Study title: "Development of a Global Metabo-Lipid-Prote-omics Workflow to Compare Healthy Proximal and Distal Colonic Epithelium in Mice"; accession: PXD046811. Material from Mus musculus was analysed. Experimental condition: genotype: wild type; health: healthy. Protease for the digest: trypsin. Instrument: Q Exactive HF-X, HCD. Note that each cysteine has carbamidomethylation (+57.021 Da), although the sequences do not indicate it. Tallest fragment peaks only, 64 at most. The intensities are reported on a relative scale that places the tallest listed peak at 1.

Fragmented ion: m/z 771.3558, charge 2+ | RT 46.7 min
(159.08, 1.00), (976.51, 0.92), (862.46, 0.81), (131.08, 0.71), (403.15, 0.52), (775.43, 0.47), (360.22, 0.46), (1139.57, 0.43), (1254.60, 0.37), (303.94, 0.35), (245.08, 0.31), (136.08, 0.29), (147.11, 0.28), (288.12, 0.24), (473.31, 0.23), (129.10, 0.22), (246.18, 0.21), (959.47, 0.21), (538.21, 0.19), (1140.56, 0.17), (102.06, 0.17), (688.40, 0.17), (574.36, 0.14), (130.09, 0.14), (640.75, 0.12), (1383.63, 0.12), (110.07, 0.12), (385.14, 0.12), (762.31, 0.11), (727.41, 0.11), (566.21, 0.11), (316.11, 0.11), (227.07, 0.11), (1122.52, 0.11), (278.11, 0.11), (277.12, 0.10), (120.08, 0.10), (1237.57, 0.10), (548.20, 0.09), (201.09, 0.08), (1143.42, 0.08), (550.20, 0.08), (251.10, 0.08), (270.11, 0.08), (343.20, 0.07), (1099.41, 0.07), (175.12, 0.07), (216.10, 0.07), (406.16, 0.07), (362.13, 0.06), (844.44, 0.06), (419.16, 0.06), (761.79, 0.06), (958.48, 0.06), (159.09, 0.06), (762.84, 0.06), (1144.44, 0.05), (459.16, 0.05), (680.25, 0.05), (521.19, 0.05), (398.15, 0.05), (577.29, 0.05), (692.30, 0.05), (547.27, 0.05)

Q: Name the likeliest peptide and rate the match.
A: SAEDYNSSNTLNVK
Reliability: near certain

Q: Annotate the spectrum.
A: 102.06 immonium E, 129.10 y1-H2O, 130.09 y1-NH3, 131.08 a2, 136.08 immonium Y, 147.11 y1, 159.08 b2, 201.09 int(AE), 216.10 int(NT), 227.07 int(ED-H2O), 245.08 int(ED), 246.18 y2, 270.11 b3-H2O, 278.11 int(YN), 288.12 b3, 316.11 int(AED), 343.20 y3-NH3, 360.22 y3, 385.14 b4-H2O, 403.15 b4, 473.31 y4, 538.21 a5, 548.20 b5-H2O, 566.21 b5, 574.36 y5, 680.25 b6, 688.40 y6, 762.84 parent-NH3(2+), 775.43 y7, 862.46 y8, 959.47 y9-NH3, 976.51 y9, 1139.57 y10, 1237.57 y11-NH3, 1254.60 y11, 1383.63 y12

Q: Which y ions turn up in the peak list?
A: y1, y2, y3, y4, y5, y6, y7, y8, y9, y10, y11 and y12.

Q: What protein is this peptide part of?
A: Serine/threonine-protein kinase PAK 1 (Pak1, O88643), residues 149 to 162.

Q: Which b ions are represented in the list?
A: b2, b3, b4, b5 and b6.